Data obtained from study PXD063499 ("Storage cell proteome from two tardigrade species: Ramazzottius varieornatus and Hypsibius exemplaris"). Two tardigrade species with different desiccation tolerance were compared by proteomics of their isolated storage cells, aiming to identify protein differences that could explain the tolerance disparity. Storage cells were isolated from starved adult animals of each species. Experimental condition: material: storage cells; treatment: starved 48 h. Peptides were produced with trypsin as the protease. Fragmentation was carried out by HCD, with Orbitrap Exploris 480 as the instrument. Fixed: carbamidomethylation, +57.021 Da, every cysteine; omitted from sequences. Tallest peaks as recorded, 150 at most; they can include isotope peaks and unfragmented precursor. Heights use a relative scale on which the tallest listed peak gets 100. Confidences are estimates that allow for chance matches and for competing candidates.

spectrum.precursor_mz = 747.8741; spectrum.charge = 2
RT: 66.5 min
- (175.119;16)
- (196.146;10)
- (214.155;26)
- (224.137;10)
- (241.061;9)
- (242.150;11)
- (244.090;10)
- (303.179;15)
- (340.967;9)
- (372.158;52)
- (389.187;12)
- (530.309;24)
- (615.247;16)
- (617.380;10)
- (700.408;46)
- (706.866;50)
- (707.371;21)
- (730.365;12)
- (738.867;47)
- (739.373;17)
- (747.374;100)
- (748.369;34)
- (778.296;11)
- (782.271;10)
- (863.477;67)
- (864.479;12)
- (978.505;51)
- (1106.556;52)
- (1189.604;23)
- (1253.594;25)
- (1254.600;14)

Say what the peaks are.
y7 at 863.48; b3-NH3 at 372.16; y9 at 1106.56; y8 at 978.51; parent-H2O 2+ at 738.87; y6 at 700.41; a2 at 214.16; y10 at 1253.59; y4 at 530.31; y10-CH4SO at 1189.60; parent-H2O 2+ M+1 at 739.37; b5-NH3 at 615.25; y1 at 175.12; y2 at 303.18; y10 M+1 at 1254.60; b3 at 389.19; y7 M+1 at 864.48; b6-NH3 at 778.30; b2 at 242.15; b2-H2O at 224.14

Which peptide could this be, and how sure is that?
QLM(+15.99)QDYGINIQR - near certain

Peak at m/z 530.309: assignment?
m/z 530.309: y4, the last 4 residues (NIQR), charge 1+.

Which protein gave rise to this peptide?
Succinate--CoA ligase [GDP-forming] subunit beta, mitochondrial (RvY_05552-1, A0A1D1UZ19, Ramazzottius varieornatus), residues 43 to 54 (other genes whose proteins hold it: 1).

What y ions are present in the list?
y1, y2, y4, y6, y7, y8, y9 and y10.